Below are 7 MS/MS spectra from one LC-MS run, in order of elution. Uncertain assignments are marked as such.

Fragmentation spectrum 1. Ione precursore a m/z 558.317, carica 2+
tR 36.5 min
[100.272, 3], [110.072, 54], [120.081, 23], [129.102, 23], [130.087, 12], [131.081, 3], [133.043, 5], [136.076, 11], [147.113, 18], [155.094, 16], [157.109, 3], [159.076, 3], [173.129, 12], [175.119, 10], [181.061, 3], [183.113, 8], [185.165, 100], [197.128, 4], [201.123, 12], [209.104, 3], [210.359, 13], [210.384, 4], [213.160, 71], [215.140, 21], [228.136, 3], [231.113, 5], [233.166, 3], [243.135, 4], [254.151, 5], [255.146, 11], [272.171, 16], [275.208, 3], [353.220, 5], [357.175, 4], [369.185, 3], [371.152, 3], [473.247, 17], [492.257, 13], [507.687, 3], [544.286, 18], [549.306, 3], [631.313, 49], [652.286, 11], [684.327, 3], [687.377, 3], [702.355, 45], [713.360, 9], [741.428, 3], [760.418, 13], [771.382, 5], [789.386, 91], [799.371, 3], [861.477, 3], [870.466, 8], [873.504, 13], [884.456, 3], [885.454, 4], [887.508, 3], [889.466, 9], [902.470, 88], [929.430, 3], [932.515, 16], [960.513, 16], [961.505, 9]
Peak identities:
mz,ion
131.08,internal-SA-CO
157.11,y1-H2O
159.08,internal-SA
173.13,internal-LS-CO
175.12,y1
183.11,internal-LS-H2O
185.17,a2
201.12,internal-LS
213.16,b2
255.15,y2-NH3
272.17,y2
369.19,y3-NH3
473.25,y4
544.29,y5
549.31,parent-NH3²⁺
631.31,y6
702.36,y7
771.38,y8-H2O
789.39,y8
884.46,y9-H2O
885.45,y9-H2O iso1
902.47,y9
Peptide call: LVLSASASNPR with an M+1 precursor
ID confidence: very strong

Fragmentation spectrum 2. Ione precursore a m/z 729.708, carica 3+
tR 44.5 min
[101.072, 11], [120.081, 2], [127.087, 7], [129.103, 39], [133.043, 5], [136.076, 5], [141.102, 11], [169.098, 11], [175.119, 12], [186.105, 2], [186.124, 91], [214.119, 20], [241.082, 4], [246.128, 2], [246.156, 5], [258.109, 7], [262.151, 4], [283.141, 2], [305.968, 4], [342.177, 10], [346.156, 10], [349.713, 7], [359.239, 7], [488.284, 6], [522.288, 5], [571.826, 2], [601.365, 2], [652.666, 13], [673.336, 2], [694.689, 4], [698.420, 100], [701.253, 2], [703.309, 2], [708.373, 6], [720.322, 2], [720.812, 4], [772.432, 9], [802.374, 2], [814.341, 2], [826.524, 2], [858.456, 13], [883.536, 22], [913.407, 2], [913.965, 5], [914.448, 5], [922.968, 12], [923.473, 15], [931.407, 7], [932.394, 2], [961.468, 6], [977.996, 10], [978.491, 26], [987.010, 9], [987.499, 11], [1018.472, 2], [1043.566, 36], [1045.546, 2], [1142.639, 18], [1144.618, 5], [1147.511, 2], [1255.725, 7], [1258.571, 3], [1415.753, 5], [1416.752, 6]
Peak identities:
mz,ion
101.07,immonium Q
133.04,immonium C(cam)
175.12,y1
186.12,a2
214.12,b2
246.16,y2
258.11,internal-QE
342.18,b3
346.16,internal-C[+57.0215]GK
349.71,y6²⁺
359.24,y3
488.28,y4
522.29,y9²⁺
571.83,y10²⁺
601.37,y5
698.42,y6
708.37,y12²⁺
772.43,y13²⁺
826.52,y7
858.46,y15²⁺
883.54,y8
913.97,y16-H2O²⁺
914.45,b16²⁺
922.97,y16²⁺
923.47,y16²⁺ iso1
931.41,b8
978.00,y17-H2O²⁺
978.49,y17-NH3²⁺
987.01,y17²⁺
1043.57,y9
1142.64,y10
1255.73,y11
1415.75,y12
1416.75,y12 iso1
Peptide call: NVQEGDKC[+57.0215]IVC[+57.0215]GKPLEIAR with an M+1 precursor
ID confidence: very strong

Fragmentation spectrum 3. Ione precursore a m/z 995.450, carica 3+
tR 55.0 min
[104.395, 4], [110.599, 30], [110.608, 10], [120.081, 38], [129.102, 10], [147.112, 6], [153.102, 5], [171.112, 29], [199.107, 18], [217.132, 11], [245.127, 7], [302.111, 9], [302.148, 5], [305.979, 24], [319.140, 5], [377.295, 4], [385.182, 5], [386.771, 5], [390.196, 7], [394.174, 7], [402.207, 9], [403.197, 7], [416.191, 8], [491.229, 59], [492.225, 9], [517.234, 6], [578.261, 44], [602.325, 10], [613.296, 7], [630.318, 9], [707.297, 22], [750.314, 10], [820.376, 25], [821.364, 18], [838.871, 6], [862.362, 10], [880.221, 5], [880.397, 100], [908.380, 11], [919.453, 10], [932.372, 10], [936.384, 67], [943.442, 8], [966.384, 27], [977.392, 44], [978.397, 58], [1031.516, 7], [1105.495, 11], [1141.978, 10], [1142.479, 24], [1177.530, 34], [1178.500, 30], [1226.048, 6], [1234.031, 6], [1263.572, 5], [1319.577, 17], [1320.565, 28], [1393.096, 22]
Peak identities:
mz,ion
120.08,immonium F
129.10,y1-H2O
147.11,y1
171.11,a2
199.11,b2
217.13,internal-PF-CO
245.13,internal-PF
302.15,internal-PFG
319.14,internal-FGN
385.18,b4-H2O
394.17,y3
402.21,internal-ASSR
403.20,b4
416.19,internal-PFGN
491.23,y4
517.23,b5
578.26,y5
602.33,a6
613.30,b6-NH3
630.32,b6
707.30,y6
820.38,y7
880.40,b17-H2O²⁺
919.45,y8
1031.52,b10
1105.50,y10
1141.98,y21²⁺
1142.48,y21²⁺ iso1
1177.53,y22²⁺
1234.03,y23²⁺
1263.57,y12
1319.58,y25²⁺
1393.10,y26²⁺
Peptide call: TPFGNIASSRPC[+57.0215]SAC[+57.0215]NGTGEVIESPC[+57.0215]SK with an M+1 precursor
ID confidence: strong

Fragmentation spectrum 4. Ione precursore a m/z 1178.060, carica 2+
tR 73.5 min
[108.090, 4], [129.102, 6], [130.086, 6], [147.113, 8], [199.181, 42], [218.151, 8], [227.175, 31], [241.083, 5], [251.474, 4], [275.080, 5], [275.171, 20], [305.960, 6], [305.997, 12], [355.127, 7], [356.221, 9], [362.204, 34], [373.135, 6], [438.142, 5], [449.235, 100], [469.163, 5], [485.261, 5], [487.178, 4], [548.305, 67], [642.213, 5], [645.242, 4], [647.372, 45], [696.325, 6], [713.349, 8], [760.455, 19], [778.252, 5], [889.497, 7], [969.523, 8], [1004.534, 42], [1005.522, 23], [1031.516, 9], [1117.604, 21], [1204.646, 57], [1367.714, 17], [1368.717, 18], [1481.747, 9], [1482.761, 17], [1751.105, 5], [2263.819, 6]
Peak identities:
mz,ion
129.10,y1-H2O
130.09,y1-NH3
147.11,y1
199.18,a2
218.15,y2
227.18,b2
275.08,internal-NC[+57.0215]
275.17,y3
355.13,internal-EEN-H2O
356.22,b3
362.20,y4
373.14,internal-EEN
438.14,internal-C[+57.0215]NY
449.24,y5
485.26,b4
487.18,internal-EENN
548.31,y6
647.37,y7
696.33,b6-NH3
713.35,b6
760.46,y8
889.50,y9
1004.53,y10
1117.60,y11
1204.65,y12
1367.71,y13
1368.72,y13 iso1
1481.75,y14
1482.76,y14 iso1
Peptide call: LIEENNC[+57.0215]NYSIDEIVVSSGAK with an M+1 precursor
ID confidence: very strong

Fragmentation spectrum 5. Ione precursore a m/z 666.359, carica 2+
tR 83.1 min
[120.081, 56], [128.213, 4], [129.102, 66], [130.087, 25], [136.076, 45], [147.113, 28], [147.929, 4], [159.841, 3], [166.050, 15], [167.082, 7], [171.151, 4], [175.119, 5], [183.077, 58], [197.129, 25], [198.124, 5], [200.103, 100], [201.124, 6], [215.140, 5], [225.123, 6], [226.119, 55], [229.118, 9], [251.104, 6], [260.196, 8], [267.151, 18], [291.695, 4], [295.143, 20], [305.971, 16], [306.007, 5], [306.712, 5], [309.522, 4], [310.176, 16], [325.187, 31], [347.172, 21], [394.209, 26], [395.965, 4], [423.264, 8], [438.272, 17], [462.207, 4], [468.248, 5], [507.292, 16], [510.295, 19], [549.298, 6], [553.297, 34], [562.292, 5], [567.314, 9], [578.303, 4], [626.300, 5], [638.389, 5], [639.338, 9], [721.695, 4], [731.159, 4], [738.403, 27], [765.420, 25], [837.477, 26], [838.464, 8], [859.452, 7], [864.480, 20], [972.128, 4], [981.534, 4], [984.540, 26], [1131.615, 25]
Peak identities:
mz,ion
120.08,immonium F
129.10,y1-H2O
130.09,y1-NH3
136.08,immonium Y
147.11,y1
183.08,b2-NH3
200.10,b2
201.12,internal-VE-CO
229.12,internal-VE
251.10,internal-SY
260.20,y2
267.15,internal-FF-CO
295.14,internal-FF
347.17,b3
423.26,y3
510.30,y4
639.34,y5
738.40,y6
837.48,y7
984.54,y8
1131.62,y9
Peptide call: AQFFVVESYIK with an M+1 precursor
ID confidence: very strong

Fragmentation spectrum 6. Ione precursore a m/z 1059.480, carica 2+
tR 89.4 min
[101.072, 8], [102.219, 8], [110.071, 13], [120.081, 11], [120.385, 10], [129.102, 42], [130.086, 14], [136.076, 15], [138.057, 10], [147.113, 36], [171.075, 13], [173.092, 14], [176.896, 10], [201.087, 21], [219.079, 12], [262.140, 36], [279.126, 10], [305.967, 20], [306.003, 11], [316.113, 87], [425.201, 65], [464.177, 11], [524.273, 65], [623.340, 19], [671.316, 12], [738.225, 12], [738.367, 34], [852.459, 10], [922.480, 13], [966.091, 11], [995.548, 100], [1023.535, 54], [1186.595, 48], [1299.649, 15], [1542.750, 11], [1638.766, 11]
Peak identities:
mz,ion
129.10,y1-H2O
130.09,y1-NH3
136.08,immonium Y
147.11,y1
173.09,a2
201.09,b2
262.14,y2
316.11,b3
425.20,y3
524.27,y4
623.34,y5
738.37,y6
922.48,y8
1023.54,y9
1186.60,y10
Peptide call: AEDMQ[+0.9840]ENLYTAIDVVYDK
ID confidence: weak
Not ruled out: AEDMQEN[+0.9840]LYTAIDVVYDK [weak]

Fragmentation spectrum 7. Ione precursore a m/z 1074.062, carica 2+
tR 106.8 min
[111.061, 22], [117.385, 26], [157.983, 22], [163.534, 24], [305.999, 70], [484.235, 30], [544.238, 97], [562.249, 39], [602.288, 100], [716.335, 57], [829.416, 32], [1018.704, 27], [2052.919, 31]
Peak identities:
mz,ion
562.25,b5-NH3
602.29,y5
716.34,y6
829.42,y7
Peptide call: LNSTYVEGLLNIINPESNR with an M+1 precursor
ID confidence: weak

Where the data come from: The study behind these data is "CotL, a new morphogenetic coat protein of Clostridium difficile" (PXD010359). Source species: Clostridioides difficile 630. Cleaved with trypsin. The spectra come from Q Exactive HF, and fragmentation was by HCD.